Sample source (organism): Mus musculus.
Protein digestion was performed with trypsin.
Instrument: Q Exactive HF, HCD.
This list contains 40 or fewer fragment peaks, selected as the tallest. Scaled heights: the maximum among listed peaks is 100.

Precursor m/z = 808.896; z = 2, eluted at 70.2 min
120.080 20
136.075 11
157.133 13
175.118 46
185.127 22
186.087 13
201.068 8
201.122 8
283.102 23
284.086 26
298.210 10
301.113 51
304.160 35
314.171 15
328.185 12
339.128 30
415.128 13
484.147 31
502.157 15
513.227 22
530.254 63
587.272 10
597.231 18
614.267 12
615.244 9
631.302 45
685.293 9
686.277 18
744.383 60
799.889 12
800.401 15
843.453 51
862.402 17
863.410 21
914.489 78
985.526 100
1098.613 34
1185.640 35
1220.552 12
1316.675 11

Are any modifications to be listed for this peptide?
Negative.

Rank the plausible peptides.
QGDMSLAAVLTPEER (high)

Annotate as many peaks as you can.
mz,ion
157.133,internal-LA-CO
175.118,y1
185.127,internal-LA
186.087,b2
201.122,internal-SL
283.102,b3-H2O
284.086,b3-NH3
301.113,b3
304.160,y2
415.128,b4-NH3
502.157,b5-NH3
513.227,y4-NH3
530.254,y4
615.244,b6-NH3
631.302,y5
685.293,b7-H2O
686.277,b7-NH3
744.383,y6
799.889,precursor-H2O++
843.453,y7
914.489,y8
985.526,y9
1098.613,y10
1185.640,y11
1316.675,y12